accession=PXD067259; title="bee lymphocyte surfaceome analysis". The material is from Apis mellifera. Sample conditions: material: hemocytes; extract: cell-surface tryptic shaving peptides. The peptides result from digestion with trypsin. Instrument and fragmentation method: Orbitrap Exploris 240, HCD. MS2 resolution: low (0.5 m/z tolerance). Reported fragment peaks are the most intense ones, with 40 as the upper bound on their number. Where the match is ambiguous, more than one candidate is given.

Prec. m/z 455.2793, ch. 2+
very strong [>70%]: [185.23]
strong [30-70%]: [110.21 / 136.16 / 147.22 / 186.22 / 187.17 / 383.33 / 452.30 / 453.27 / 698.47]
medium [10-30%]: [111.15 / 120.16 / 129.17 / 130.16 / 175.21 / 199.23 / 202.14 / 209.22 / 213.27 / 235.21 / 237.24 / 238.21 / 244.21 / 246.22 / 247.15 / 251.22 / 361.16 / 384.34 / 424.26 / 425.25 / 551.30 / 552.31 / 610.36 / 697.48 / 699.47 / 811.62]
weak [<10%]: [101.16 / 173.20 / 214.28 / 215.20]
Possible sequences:
#1 VLSNIHVK	98%
Modifications: none; Molecular formula: C41H72N12O11; Calculated mass: 908.5444 Da; Precursor error: -0.3 ppm; Explained intensity: 37%; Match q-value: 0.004; Source protein: Hexamerin 70b (Hex70b, Q6J4Q1); Position in protein: 660-667; Organism: Apis mellifera; Measured neutral mass: 908.544 Da; Cleavage: one end was not made by the enzyme; Residues whose order the peaks leave open: V1-L2, N4-I5
Identified fragments:
- 147.22: y1
- 246.22: y2
- 383.33: y3
- 610.36: y5
- 697.48: y6
- 213.27: b2
- 129.17: y1-H2O
- 130.16: y1-NH3
- 185.23: a2
- 110.21: H immonium